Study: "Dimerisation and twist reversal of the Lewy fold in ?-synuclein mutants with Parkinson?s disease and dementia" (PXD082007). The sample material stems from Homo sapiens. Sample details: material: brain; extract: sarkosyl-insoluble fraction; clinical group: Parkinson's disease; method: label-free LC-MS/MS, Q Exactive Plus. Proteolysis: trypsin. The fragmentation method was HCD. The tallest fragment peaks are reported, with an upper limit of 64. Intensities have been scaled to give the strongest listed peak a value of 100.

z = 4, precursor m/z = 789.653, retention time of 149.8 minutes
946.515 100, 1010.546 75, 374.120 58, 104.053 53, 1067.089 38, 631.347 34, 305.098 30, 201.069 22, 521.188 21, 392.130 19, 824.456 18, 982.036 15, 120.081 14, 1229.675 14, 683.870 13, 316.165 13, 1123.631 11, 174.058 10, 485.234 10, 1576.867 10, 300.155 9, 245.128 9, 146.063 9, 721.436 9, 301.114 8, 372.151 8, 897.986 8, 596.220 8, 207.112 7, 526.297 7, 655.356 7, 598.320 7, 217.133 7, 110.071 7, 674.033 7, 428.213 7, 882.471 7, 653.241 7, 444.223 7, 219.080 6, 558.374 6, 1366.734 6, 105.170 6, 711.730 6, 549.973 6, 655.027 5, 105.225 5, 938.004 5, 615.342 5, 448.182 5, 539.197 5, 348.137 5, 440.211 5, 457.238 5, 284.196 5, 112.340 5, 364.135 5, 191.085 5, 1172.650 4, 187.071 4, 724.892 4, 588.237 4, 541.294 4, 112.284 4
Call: [Acetyl]-MMSFGGADALLGAPFAPLHGGGSLHYALARK
Match probability: 0.99
Chemical formula: C143H219N39O38S2 | Monoisotopic mass: 3154.5845 Da | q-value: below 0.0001 | Taxon: Homo sapiens | Measured neutral mass: 3154.583 Da
Fragment matches: imm(M) at 104.053; imm(H) at 110.071; imm(F) at 120.081; a1 at 146.063; b1 at 174.058; int AD at 187.071; int MS-CO at 191.085; int MS-H2O at 201.069; int PF-CO at 217.133; int MS at 219.080; int PF at 245.128; int LLG at 284.196; int DAL at 300.155; int GGAD at 301.114; b2 at 305.098; int APF at 316.165; a3 at 364.135; b3-H2O at 374.120; b3 at 392.130; b4-H2O at 521.188; y15^3 at 526.297; b4 at 539.197; y16^3 at 549.973; y5 at 558.374; b5 at 596.220; y12^2 at 615.342; y18^3 at 631.347; b6 at 653.241; y19^3 at 655.027; y19^3 13C at 655.356; y20^3 at 674.033; y13^2 at 683.870; y21^3 at 711.730; y6 at 721.436; y16^2 at 824.456; y17^2 at 897.986; y18-NH3^2 at 938.004; y18^2 at 946.515; y19^2 at 982.036; y20^2 at 1010.546; y21^2 at 1067.089; y22^2 at 1123.631; y11 at 1172.650; y12 at 1229.675; y13 at 1366.734; y15 at 1576.867